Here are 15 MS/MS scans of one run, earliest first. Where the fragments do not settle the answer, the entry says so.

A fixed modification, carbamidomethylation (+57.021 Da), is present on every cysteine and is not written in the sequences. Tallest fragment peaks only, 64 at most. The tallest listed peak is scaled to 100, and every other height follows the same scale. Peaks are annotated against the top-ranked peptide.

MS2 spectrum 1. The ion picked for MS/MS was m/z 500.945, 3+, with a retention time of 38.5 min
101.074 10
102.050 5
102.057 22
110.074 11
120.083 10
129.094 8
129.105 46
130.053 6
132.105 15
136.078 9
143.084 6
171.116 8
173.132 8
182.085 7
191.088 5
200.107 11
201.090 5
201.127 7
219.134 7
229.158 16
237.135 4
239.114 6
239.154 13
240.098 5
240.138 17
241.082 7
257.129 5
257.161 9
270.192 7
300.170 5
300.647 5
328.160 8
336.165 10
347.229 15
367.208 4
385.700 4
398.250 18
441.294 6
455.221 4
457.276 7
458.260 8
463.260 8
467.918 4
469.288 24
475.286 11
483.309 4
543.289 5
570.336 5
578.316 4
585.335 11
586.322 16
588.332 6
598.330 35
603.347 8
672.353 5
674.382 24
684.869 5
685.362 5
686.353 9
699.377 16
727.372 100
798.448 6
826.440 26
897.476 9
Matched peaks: 219.134 -> y(2), 257.161 -> internal-QK, 270.192 -> b(2), 328.160 -> internal-AQQ, 347.229 -> y(3), 398.250 -> b(3), 441.294 -> a(4), 457.276 -> y(4)-H2O, 458.260 -> y(4)-NH3, 469.288 -> b(4), 475.286 -> y(4), 570.336 -> a(5), 585.335 -> y(5)-H2O, 586.322 -> y(5)-NH3, 598.330 -> b(5), 603.347 -> y(5), 674.382 -> y(6), 684.869 -> b(12)(2+), 699.377 -> a(6), 727.372 -> b(6), 798.448 -> a(7), 826.440 -> b(7), 897.476 -> b(8)
Peptide call: RLQAEEVAQQKSL with an M+1 precursor
Probability correct: 0.99
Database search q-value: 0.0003; Protein's organism: Homo sapiens

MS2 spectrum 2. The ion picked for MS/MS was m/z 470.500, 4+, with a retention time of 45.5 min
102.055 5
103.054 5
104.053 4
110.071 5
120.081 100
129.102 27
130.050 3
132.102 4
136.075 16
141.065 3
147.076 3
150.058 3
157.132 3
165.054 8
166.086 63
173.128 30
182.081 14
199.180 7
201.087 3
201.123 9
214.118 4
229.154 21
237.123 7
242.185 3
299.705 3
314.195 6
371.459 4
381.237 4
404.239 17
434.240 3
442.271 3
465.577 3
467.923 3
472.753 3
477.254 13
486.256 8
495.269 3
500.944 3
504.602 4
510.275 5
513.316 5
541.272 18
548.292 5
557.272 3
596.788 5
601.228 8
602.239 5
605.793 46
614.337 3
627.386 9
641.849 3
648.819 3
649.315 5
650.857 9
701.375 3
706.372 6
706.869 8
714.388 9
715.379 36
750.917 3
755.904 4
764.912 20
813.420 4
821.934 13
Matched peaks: 102.055 -> imm E, 120.081 -> imm F, 166.086 -> y(1), 173.128 -> internal-SL-CO, 201.123 -> internal-SL, 214.118 -> internal-VN, 237.123 -> y(2), 242.185 -> b(2), 434.240 -> b(11)(3+), 477.254 -> b(12)(3+), 486.256 -> b(4), 510.275 -> b(13)(3+), 548.292 -> b(14)(3+), 641.849 -> b(11)-H2O(2+), 650.857 -> b(11)(2+), 706.372 -> b(12)-H2O(2+), 706.869 -> b(12)-NH3(2+), 715.379 -> b(12)(2+), 755.904 -> b(13)-H2O(2+), 764.912 -> b(13)(2+), 813.420 -> b(14)-NH3(2+), 821.934 -> b(14)(2+)
Peptide call: KLEDKKKSLDDEVNAF
Probability correct: 0.90
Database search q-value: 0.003; Protein's organism: Homo sapiens

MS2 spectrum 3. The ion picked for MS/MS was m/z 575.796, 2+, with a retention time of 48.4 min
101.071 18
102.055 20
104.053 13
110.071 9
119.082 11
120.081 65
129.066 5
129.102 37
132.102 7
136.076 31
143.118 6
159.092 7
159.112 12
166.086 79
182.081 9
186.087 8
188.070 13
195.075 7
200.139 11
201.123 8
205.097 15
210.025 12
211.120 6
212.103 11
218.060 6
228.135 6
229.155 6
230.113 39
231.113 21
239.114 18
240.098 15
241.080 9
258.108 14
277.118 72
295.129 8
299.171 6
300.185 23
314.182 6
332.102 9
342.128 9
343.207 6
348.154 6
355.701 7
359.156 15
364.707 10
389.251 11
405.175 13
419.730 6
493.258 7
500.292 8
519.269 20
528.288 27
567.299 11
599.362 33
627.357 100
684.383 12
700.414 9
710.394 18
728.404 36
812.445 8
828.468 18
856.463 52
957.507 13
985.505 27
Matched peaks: 101.071 -> imm Q, 102.055 -> imm E, 120.081 -> imm F, 159.112 -> a(2), 166.086 -> y(1), 186.087 -> internal-NA, 201.123 -> internal-VT, 212.103 -> internal-TQ-H2O, 230.113 -> internal-TQ, 240.098 -> internal-QE-H2O, 258.108 -> internal-QE, 277.118 -> y(2)-H2O, 295.129 -> y(2), 314.182 -> b(6)(2+), 343.207 -> b(3), 355.701 -> b(7)-H2O(2+), 359.156 -> internal-TQE, 364.707 -> b(7)(2+), 405.175 -> y(3)-H2O, 419.730 -> b(8)-H2O(2+), 493.258 -> b(9)(2+), 500.292 -> a(5), 528.288 -> b(5), 599.362 -> a(6), 627.357 -> b(6), 700.414 -> a(7), 710.394 -> b(7)-H2O, 728.404 -> b(7), 828.468 -> a(8), 856.463 -> b(8), 957.507 -> a(9), 985.505 -> b(9)
Peptide call: SVRNAVTQEF
Probability correct: 0.99
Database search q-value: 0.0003; Protein's organism: Homo sapiens

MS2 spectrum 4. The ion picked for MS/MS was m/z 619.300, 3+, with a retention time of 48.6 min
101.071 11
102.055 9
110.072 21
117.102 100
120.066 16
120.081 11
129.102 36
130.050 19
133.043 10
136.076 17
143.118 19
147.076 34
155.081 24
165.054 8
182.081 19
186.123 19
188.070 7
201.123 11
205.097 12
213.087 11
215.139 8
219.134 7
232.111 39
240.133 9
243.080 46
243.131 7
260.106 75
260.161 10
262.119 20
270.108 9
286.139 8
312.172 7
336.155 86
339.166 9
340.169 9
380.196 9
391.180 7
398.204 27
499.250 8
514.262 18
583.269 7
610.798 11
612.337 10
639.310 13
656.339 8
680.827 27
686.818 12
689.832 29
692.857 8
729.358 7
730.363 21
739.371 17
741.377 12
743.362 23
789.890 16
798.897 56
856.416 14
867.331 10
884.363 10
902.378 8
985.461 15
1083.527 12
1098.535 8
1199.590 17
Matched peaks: 102.055 -> y(1)-H2O, 110.072 -> imm H, 120.066 -> y(1), 133.043 -> imm C(cam), 201.123 -> y(2)-H2O, 219.134 -> y(2), 232.111 -> a(2), 260.106 -> b(2), 270.108 -> internal-PDG, 398.204 -> internal-PDGK, 499.250 -> internal-PDGKT, 514.262 -> y(5), 612.337 -> internal-PDGKTI, 656.339 -> y(7), 692.857 -> y(14)(2+), 789.890 -> y(16)-H2O(2+), 798.897 -> y(16)(2+), 856.416 -> y(9), 985.461 -> y(10), 1098.535 -> y(11), 1199.590 -> y(12)
Peptide call: VCPDGKTIEAEAAHGTVT
Probability correct: 0.99
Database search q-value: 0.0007; Protein's organism: Homo sapiens

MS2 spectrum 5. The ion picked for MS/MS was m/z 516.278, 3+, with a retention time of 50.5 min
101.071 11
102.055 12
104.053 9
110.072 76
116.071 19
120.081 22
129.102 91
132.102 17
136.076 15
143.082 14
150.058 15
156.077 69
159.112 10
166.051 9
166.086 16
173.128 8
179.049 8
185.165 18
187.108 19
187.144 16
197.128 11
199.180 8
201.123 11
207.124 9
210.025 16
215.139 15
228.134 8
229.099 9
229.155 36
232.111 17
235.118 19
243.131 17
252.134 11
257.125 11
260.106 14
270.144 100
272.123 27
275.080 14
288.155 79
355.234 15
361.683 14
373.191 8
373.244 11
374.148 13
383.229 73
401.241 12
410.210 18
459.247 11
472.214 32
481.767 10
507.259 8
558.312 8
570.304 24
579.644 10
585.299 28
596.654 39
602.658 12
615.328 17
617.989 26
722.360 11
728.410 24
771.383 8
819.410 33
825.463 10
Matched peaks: 110.072 -> imm H, 156.077 -> y(1), 257.125 -> y(2), 361.683 -> y(7)(2+), 373.191 -> internal-CVI, 374.148 -> internal-NCV, 410.210 -> y(8)(2+), 472.214 -> y(5), 481.767 -> b(8)(2+), 585.299 -> y(6), 615.328 -> b(5), 722.360 -> y(7), 728.410 -> b(6), 819.410 -> y(8), 825.463 -> b(7)
Peptide call: KNCVILPHIGSATH
Probability correct: 0.99
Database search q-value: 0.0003; Protein's organism: Homo sapiens

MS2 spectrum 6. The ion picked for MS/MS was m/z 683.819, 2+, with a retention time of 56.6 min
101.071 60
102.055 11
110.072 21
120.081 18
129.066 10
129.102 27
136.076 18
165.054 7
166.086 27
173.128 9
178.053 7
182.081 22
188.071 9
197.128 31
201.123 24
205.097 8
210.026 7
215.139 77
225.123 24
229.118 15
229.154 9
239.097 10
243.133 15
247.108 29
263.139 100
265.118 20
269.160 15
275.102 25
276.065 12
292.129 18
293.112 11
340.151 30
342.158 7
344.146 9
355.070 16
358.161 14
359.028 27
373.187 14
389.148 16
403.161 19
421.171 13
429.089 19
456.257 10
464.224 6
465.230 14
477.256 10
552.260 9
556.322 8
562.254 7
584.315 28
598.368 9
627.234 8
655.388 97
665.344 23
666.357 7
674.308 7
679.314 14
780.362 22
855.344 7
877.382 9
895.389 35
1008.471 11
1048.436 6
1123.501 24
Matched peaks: 102.055 -> a(1), 110.072 -> imm H, 215.139 -> a(2), 225.123 -> b(2)-H2O, 243.133 -> b(2), 269.160 -> y(2), 340.151 -> b(3)-H2O, 344.146 -> internal-DLD, 358.161 -> b(3), 477.256 -> y(4), 562.254 -> y(10)(2+), 674.308 -> p-H2O(2+), 679.314 -> y(6), 780.362 -> y(7), 877.382 -> y(8)-H2O, 895.389 -> y(8), 1008.471 -> y(9), 1123.501 -> y(10)
Peptide call: EIDLDTSDHAHL with an M+1 precursor
Probability correct: 0.99
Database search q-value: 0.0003; Protein's organism: Homo sapiens

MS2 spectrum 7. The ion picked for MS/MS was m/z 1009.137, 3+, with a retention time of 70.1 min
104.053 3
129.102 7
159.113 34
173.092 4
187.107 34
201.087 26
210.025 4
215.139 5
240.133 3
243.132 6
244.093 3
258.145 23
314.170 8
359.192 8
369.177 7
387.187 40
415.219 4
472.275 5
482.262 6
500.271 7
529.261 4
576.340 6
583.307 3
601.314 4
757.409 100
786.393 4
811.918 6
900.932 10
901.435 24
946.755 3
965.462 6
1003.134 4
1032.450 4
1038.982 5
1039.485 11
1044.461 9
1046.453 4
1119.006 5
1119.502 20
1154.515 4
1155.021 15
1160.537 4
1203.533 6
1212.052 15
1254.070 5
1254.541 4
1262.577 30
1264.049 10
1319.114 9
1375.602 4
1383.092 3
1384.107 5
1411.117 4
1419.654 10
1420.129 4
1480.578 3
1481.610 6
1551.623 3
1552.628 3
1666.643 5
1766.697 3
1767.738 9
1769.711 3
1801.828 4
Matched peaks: 104.053 -> imm M, 159.113 -> a(2), 173.092 -> internal-AE-CO, 187.107 -> b(2), 201.087 -> internal-AE, 215.139 -> internal-IT, 240.133 -> b(3)-H2O, 243.132 -> internal-EI, 244.093 -> internal-N[Deamidated]Q, 258.145 -> b(3), 314.170 -> internal-AEI, 359.192 -> a(4), 369.177 -> b(4)-H2O, 387.187 -> b(4), 415.219 -> internal-AEIT, 472.275 -> a(5), 482.262 -> b(5)-H2O, 500.271 -> b(5), 576.340 -> internal-PRHGK, 583.307 -> b(6)-H2O, 601.314 -> b(6), 757.409 -> y(6), 786.393 -> b(8), 901.435 -> y(15)(2+), 1032.450 -> y(8), 1039.485 -> y(17)(2+), 1119.502 -> y(18)(2+), 1155.021 -> y(19)(2+), 1203.533 -> y(20)-NH3(2+), 1212.052 -> y(20)(2+), 1254.070 -> y(21)-NH3(2+), 1262.577 -> y(21)(2+), 1319.114 -> y(22)(2+), 1801.828 -> y(15)
Peptide call: SVAEITNACFEPAN[Deamidated]QMVKCDPRHGKY with an M+2 precursor
Probability correct: 0.55
Competing matches: SVAEITNACFEPANQ[Deamidated]MVKCDPRHGKY with an M+2 precursor, 0.15; SVAEITN[Deamidated]ACFEPANQMVKCDPRHGKY with an M+2 precursor, 0.10

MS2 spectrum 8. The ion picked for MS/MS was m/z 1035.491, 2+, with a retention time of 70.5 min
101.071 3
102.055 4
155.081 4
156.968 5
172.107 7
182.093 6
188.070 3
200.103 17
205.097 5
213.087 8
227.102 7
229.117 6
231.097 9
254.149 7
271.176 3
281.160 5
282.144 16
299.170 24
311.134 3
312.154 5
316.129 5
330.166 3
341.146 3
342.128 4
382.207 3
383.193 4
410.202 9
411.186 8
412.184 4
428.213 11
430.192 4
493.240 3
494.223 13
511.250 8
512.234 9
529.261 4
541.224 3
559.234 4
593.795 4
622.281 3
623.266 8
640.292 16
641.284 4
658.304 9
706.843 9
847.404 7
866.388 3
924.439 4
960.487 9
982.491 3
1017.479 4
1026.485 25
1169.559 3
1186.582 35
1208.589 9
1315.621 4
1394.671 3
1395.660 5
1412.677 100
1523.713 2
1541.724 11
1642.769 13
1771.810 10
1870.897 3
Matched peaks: 101.071 -> a(1), 102.055 -> imm E, 172.107 -> a(2), 182.093 -> b(2)-H2O, 200.103 -> b(2), 205.097 -> y(1), 213.087 -> internal-ET-H2O, 227.102 -> internal-EP, 229.117 -> internal-VE, 231.097 -> internal-ET, 271.176 -> a(3), 281.160 -> b(3)-H2O, 282.144 -> b(3)-NH3, 299.170 -> b(3), 312.154 -> internal-VET-H2O, 316.129 -> y(2)-H2O, 330.166 -> internal-VET, 410.202 -> b(4)-H2O, 411.186 -> b(4)-NH3, 428.213 -> b(4), 511.250 -> b(5)-H2O, 512.234 -> b(5)-NH3, 529.261 -> b(5), 593.795 -> y(9)(2+), 640.292 -> b(6)-H2O, 658.304 -> b(6), 706.843 -> y(11)(2+), 847.404 -> y(6), 866.388 -> b(8)-H2O, 924.439 -> b(16)-H2O(2+), 960.487 -> y(7), 1026.485 -> p-H2O(2+), 1169.559 -> y(9)-NH3, 1186.582 -> y(9), 1315.621 -> y(10), 1394.671 -> y(11)-H2O, 1395.660 -> y(11)-NH3, 1412.677 -> y(11), 1523.713 -> y(12)-H2O, 1541.724 -> y(12), 1642.769 -> y(13), 1771.810 -> y(14)
Peptide call: QAVETEPEPELRQQTEW
Probability correct: 0.99
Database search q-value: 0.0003; Protein's organism: Homo sapiens

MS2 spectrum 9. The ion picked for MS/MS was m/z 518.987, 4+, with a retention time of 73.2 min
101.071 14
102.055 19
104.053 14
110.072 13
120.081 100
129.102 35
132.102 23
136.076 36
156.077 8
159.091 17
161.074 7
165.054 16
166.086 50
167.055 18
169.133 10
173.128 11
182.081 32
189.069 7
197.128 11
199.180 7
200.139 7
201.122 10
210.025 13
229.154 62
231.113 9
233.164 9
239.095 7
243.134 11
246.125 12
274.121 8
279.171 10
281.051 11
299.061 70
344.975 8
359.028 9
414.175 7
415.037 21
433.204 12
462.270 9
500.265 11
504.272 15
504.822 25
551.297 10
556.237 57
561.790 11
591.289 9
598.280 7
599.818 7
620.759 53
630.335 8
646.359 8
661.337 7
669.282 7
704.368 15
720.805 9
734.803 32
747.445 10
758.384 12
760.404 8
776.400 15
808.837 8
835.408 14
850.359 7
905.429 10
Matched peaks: 101.071 -> imm Q, 102.055 -> imm E, 104.053 -> imm M, 110.072 -> imm H, 120.081 -> imm F, 132.102 -> y(1), 229.154 -> y(2), 243.134 -> b(4)(2+), 246.125 -> b(6)(3+), 414.175 -> b(10)(3+), 433.204 -> b(7)(2+), 556.237 -> b(9)(2+), 620.759 -> b(10)(2+), 669.282 -> b(11)(2+), 734.803 -> b(12)(2+)
Peptide call: RRN[Deamidated]GHNEMDEPMFTQPL
Probability correct: 0.85
Competing matches: RRNGHN[Deamidated]EMDEPMFTQPL, 0.10
Positional isomers that this scan does not fully resolve.
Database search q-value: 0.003; Protein's organism: Homo sapiens

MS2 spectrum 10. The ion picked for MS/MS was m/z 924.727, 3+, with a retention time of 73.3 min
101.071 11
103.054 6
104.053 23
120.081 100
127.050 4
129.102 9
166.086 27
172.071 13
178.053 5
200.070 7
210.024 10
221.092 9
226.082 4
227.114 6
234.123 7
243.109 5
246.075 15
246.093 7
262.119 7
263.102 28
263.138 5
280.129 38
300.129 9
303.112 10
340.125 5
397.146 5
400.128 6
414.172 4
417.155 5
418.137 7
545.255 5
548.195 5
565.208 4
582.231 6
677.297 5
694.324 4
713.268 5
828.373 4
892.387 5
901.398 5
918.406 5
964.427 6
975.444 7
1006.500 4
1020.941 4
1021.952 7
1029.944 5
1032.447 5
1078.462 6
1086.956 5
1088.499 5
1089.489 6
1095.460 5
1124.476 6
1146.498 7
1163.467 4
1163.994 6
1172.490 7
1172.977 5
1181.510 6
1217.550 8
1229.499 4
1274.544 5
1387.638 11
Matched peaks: 101.071 -> imm Q, 104.053 -> imm M, 120.081 -> imm F, 166.086 -> y(1), 172.071 -> b(2), 243.109 -> internal-NQ, 262.119 -> y(2)-H2O, 263.102 -> y(2)-NH3, 280.129 -> y(2), 300.129 -> b(3), 303.112 -> internal-NMG, 340.125 -> b(4)-NH3, 397.146 -> b(5)-NH3, 414.172 -> b(5), 565.208 -> y(6)-NH3, 582.231 -> y(6), 694.324 -> b(16)(2+), 713.268 -> y(7), 828.373 -> b(19)-H2O(2+), 892.387 -> b(20)-H2O(2+), 901.398 -> b(20)(2+), 964.427 -> b(22)-H2O(2+), 975.444 -> b(10), 1020.941 -> y(22)(2+), 1021.952 -> b(23)-NH3(2+), 1032.447 -> b(11), 1086.956 -> b(24)-H2O(2+), 1089.489 -> b(12), 1124.476 -> b(25)(2+), 1146.498 -> b(13), 1172.490 -> b(27)-H2O(2+), 1172.977 -> b(27)-NH3(2+), 1181.510 -> b(27)(2+), 1217.550 -> b(14), 1274.544 -> b(15), 1387.638 -> b(16)
Peptide call: GNQGGFGNSRGGGAGLGN[Deamidated]NQGSNMGGGMNF
Probability correct: 0.35
Competing matches: GNQGGFGNSRGGGAGLGNN[Deamidated]QGSNMGGGMNF, 0.30; GNQGGFGNSRGGGAGLGNNQGSNMGGGMNF with an M+1 precursor, 0.10; GNQGGFGNSRGGGAGLGNNQ[Deamidated]GSNMGGGMNF, 0.10
The extra dalton could be deamidation or an isotope peak.
Protein's organism: Homo sapiens

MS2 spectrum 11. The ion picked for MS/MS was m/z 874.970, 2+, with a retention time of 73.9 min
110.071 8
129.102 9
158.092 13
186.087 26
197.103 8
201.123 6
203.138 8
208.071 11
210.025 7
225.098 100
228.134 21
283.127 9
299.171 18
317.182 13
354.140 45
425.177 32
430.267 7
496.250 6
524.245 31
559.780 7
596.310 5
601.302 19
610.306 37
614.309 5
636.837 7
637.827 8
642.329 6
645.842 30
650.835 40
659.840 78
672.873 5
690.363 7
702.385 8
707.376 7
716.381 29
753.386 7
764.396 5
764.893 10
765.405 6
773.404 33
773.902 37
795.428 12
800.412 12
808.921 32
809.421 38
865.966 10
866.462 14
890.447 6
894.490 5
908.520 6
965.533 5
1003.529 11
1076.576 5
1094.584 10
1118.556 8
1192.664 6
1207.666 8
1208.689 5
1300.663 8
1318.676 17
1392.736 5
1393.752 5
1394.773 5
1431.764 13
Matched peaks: 110.071 -> imm H, 158.092 -> internal-NA-CO, 186.087 -> internal-NA, 197.103 -> a(2), 201.123 -> internal-TV, 203.138 -> y(2), 225.098 -> b(2), 228.134 -> internal-IN, 299.171 -> y(3)-H2O, 317.182 -> y(3), 354.140 -> b(3), 425.177 -> b(4), 430.267 -> y(4), 496.250 -> a(5), 524.245 -> b(5), 559.780 -> b(10)(2+), 601.302 -> b(11)-H2O(2+), 610.306 -> b(11)(2+), 650.835 -> b(12)-H2O(2+), 659.840 -> b(12)(2+), 707.376 -> b(13)-H2O(2+), 716.381 -> b(13)(2+), 753.386 -> b(7), 764.396 -> b(14)-H2O(2+), 764.893 -> b(14)-NH3(2+), 773.404 -> b(14)(2+), 773.902 -> b(14)(2+) M+1, 800.412 -> b(15)-NH3(2+), 808.921 -> b(15)(2+), 809.421 -> b(15)(2+) M+1, 890.447 -> b(8), 1003.529 -> b(9), 1118.556 -> b(10), 1207.666 -> y(11)-NH3, 1300.663 -> b(12)-H2O, 1318.676 -> b(12), 1431.764 -> b(13)
Peptide call: SHEAVKTHIDTVINAL with an M+1 precursor
Probability correct: 0.99
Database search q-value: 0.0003; Protein's organism: Homo sapiens

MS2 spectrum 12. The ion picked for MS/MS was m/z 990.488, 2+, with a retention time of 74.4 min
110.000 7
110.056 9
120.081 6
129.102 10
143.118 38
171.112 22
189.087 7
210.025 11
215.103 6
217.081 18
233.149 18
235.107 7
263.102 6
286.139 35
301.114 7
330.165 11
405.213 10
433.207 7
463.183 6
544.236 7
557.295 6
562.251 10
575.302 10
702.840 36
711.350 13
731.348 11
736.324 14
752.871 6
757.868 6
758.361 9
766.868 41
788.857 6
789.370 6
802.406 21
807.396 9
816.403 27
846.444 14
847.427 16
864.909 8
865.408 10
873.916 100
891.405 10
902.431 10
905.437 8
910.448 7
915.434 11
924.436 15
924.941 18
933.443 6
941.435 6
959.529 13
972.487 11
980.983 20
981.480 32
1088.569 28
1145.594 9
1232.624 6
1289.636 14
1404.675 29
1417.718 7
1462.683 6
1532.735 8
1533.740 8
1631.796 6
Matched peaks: 120.081 -> imm F, 143.118 -> a(2), 171.112 -> b(2), 189.087 -> internal-DT-CO, 215.103 -> internal-VD, 217.081 -> internal-DT, 233.149 -> y(2), 235.107 -> internal-DF-CO, 263.102 -> internal-DF, 286.139 -> b(3), 301.114 -> internal-GDQ, 330.165 -> y(3)-H2O, 405.213 -> a(4), 433.207 -> b(4), 544.236 -> b(5)-H2O, 557.295 -> y(5)-H2O, 562.251 -> b(5), 575.302 -> y(5), 702.840 -> b(13)(2+), 757.868 -> b(14)-H2O(2+), 758.361 -> b(14)-NH3(2+), 766.868 -> b(14)(2+), 807.396 -> b(15)-H2O(2+), 816.403 -> b(15)(2+), 846.444 -> b(7), 847.427 -> y(15)(2+), 864.909 -> b(16)-H2O(2+), 865.408 -> b(16)-NH3(2+), 873.916 -> b(16)(2+), 891.405 -> y(9), 915.434 -> b(17)-H2O(2+), 924.436 -> b(17)(2+), 924.941 -> b(17)(2+) M+1, 959.529 -> b(8), 980.983 -> p-H2O(2+), 981.480 -> p-NH3(2+), 1088.569 -> b(9), 1145.594 -> b(10), 1232.624 -> b(11), 1289.636 -> b(12), 1404.675 -> b(13), 1417.718 -> y(13), 1532.735 -> b(14), 1533.740 -> b(14) M+1, 1631.796 -> b(15)
Peptide call: AVDFEKRIEGSGDQVDTL with an M+1 precursor
Probability correct: 0.99
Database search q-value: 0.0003; Protein's organism: Homo sapiens

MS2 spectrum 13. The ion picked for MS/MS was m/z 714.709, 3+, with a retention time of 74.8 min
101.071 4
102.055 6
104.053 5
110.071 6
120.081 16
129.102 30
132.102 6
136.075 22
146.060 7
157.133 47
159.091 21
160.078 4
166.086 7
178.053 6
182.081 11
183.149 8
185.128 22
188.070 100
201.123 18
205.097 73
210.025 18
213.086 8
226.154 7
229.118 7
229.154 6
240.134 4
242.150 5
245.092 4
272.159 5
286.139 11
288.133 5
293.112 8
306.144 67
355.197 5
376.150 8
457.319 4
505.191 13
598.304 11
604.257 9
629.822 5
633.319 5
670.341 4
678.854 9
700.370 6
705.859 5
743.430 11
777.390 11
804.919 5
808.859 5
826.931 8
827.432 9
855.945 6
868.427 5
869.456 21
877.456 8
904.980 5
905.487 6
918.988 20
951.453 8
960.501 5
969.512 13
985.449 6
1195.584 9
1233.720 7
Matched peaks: 102.055 -> imm E, 136.075 -> imm Y, 157.133 -> a(2), 159.091 -> imm W, 185.128 -> b(2), 201.123 -> internal-IS, 205.097 -> y(1), 213.086 -> internal-PD, 229.118 -> internal-EV, 272.159 -> b(3), 288.133 -> y(2)-H2O, 293.112 -> internal-YE, 306.144 -> y(2), 355.197 -> b(4)-H2O, 376.150 -> internal-YPD, 505.191 -> internal-PDYE, 604.257 -> internal-PDYEV, 743.430 -> b(7), 869.456 -> b(15)(2+), 918.988 -> b(16)(2+), 960.501 -> b(17)-H2O(2+), 969.512 -> b(17)(2+), 1233.720 -> b(11)
Peptide call: AISTEKIKAKYPDYEVTW
Probability correct: 0.90
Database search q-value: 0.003; Protein's organism: Homo sapiens

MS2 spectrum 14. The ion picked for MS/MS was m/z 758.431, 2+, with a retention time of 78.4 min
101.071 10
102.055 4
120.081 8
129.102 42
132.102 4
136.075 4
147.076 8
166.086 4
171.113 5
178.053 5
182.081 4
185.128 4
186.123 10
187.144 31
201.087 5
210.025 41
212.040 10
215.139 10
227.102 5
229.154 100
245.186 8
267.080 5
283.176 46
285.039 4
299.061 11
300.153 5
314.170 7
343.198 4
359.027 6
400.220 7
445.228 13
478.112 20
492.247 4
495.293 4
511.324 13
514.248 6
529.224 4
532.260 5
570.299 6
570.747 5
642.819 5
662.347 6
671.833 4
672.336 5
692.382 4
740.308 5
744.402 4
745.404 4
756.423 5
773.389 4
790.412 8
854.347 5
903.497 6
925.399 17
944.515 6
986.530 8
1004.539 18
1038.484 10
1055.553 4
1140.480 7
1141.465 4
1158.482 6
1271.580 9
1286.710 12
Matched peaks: 101.071 -> imm Q, 120.081 -> imm F, 132.102 -> y(1), 187.144 -> a(2), 215.139 -> b(2), 229.154 -> y(2), 283.176 -> internal-PGK, 343.198 -> b(3), 400.220 -> b(4), 492.247 -> internal-KDFT, 495.293 -> b(5)-H2O, 511.324 -> y(5), 692.382 -> b(13)(2+), 756.423 -> b(7), 903.497 -> b(8), 986.530 -> b(9)-H2O, 1004.539 -> b(9), 1286.710 -> b(12)
Peptide call: TIQGLKDFTPGKPL with an M+1 precursor
Probability correct: 0.99
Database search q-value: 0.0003; Protein's organism: Homo sapiens

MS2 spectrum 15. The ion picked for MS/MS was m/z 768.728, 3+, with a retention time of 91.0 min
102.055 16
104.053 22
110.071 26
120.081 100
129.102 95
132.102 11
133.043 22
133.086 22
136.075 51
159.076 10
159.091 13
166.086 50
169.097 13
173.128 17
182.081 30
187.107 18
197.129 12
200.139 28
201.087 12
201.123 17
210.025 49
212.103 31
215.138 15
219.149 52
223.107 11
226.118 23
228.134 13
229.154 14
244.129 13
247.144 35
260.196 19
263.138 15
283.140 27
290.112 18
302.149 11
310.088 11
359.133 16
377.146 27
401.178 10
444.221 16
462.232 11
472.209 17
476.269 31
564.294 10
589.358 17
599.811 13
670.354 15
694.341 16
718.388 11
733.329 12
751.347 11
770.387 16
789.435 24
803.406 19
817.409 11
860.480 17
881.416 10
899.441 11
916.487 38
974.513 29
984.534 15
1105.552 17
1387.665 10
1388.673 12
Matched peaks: 102.055 -> imm E, 104.053 -> imm M, 120.081 -> imm F, 132.102 -> y(1), 219.149 -> a(2), 247.144 -> b(2), 260.196 -> y(2), 283.140 -> internal-PNA, 476.269 -> y(4), 564.294 -> b(10)(2+), 589.358 -> y(5), 599.811 -> b(11)(2+), 694.341 -> y(13)(2+), 718.388 -> y(6), 789.435 -> y(7), 803.406 -> b(7), 860.480 -> y(8), 916.487 -> b(8), 974.513 -> y(9), 1105.552 -> y(10), 1387.665 -> y(13), 1388.673 -> y(13) M+1
Peptide call: VFANKQDLPNAMNAAEITDKL with an M+1 precursor
Probability correct: 0.99
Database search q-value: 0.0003

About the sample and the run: Derived from Homo sapiens. Conditions of this sample: material: prefrontal cortex, sarkosyl-insoluble filament extract; clinical group: FTLD-TDP type C; extract: sarkosyl-insoluble, chymotrypsin digest; fraction: 1. The digest was prepared with chymotrypsin. The spectra come from Q Exactive Plus, and fragmentation was by HCD.